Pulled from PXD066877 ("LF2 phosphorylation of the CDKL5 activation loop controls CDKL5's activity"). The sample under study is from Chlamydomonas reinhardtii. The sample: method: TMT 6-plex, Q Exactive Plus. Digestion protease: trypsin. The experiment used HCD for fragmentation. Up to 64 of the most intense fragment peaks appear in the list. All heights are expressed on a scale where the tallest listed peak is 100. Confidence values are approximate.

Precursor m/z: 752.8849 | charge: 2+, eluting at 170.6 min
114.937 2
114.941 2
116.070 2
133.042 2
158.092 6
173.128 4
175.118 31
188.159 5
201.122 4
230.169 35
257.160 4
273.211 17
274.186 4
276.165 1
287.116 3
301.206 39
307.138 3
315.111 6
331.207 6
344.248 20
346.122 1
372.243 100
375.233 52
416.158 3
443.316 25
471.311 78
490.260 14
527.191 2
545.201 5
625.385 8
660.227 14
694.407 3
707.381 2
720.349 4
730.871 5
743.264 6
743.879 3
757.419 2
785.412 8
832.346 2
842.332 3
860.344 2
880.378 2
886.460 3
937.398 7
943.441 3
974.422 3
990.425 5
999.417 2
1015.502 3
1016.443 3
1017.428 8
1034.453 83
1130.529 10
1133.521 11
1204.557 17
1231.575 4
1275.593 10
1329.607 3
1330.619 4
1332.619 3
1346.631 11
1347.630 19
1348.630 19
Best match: (tmt)-AAVPGC(cam)TEDTVR, 99%
Modified residues: a TMT 6/10/11-plex tag on the N-terminus and carbamidomethylation on C6
Formula: C59[13C]4H106N17[15N]O22S
Calculated mass: 1503.7554 Da
Precursor error: -0.1 ppm
Bond coverage: 11 of 11
Species: Chlamydomonas reinhardtii
Measured neutral mass: 1503.755 Da
Residues whose order the peaks leave open: none
Ions assigned:
372.243 → b2
1034.453 → y9
471.311 → b3
375.233 → y3
301.206 → b1
230.169 → whole tag
175.118 → y1
443.316 → a3
344.248 → a2
1204.557 → y11
273.211 → a1
660.227 → internal PGC(cam)TED
490.260 → y4
1133.521 → y10
1130.529 → b9
625.385 → b5
1017.428 → y9-NH3
785.412 → b6
937.398 → y8
315.111 → internal PGC(cam)
158.092 → y1-NH3
545.201 → internal PGC(cam)TE
720.349 → y6
1231.575 → b10
274.186 → y2
173.128 → internal TV-CO
257.160 → y2-NH3
201.122 → internal TV
1015.502 → b8
416.158 → internal PGC(cam)T
886.460 → b7
743.879 → p-H2O++
1016.443 → y9-H2O
133.042 → Imm-C(cam)
880.378 → y7
757.419 → a6
346.122 → internal TED